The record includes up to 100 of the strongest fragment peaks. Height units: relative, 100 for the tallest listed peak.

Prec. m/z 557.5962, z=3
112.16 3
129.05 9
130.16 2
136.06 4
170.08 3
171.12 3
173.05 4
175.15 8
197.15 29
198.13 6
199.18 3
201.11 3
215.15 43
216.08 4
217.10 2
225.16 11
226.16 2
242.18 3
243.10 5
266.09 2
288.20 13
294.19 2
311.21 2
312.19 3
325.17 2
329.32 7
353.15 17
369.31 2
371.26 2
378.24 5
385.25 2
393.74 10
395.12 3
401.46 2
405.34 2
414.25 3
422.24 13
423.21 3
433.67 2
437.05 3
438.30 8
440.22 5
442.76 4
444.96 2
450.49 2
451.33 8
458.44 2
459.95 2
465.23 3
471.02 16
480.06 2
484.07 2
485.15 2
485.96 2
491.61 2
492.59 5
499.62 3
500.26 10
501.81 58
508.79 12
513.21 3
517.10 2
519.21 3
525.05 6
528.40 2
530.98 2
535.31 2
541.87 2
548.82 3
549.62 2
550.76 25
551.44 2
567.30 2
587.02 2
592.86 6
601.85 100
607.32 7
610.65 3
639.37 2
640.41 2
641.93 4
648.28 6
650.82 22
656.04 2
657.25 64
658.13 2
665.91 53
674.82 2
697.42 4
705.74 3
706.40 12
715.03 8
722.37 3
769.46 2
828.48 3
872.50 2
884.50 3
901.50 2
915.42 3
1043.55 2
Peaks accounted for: 175.15 = y1+ +R | 288.20 = y2+ +I | 884.50 = y7+ | 442.76 = y7++ | 500.26 = y8++ +D | 550.76 = y9++ +T | 607.32 = y10++ +I | 650.82 = y11++ +S | 715.03 = y12++ +Q | 243.10 = b2+ +EI | 371.26 = b3+ +Q | 414.25 = y4-H2O+ | 657.25 = y6-H3PO4+ | 393.74 = y7-H3PO4++ | 901.50 = y8-H3PO4+ | 451.33 = y8-H3PO4++ | 501.81 = y9-H3PO4++ | 601.85 = y11-H3PO4++ | 665.91 = y12-H3PO4++ | 471.02 = y12-H2O+++ | 722.37 = y13-H3PO4++ | 508.79 = y13-H2O+++ | 225.16 = b2-H2O+ | 353.15 = b3-H2O+ | 440.22 = b4-H2O+ | 215.15 = a2+ | 658.13 = y6-H3PO4+ 13C
Peptide matches:
1. EIQSITDES[+79.9663]RGSIR, probability 90%
2. EIQSITDESRGS[+79.9663]IR, probability 5%
Formula: C64H112N21O29P; Calculated mass: 1669.7672 Da; Mass error: -0.3 ppm; Protein: Solute carrier family 12 member 5 (SLC12A5, Q9H2X9); Protein's organism: Homo sapiens; Observed mass: 1669.767 Da; Stretches of unproven order: E1-I2, E8-S12

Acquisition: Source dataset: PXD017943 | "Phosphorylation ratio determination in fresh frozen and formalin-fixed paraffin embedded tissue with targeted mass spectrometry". The origin of the sample is Homo sapiens. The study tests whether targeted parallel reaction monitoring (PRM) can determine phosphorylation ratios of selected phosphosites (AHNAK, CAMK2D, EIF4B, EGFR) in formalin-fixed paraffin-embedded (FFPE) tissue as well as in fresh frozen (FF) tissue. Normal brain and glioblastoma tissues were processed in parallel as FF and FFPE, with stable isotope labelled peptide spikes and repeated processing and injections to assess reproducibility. Sample conditions: material: fresh frozen brain tissue; clinical group: glioblastoma multiforme. Spectra from Orbitrap Fusion Lumos. Fragment tolerance: 0.5 m/z.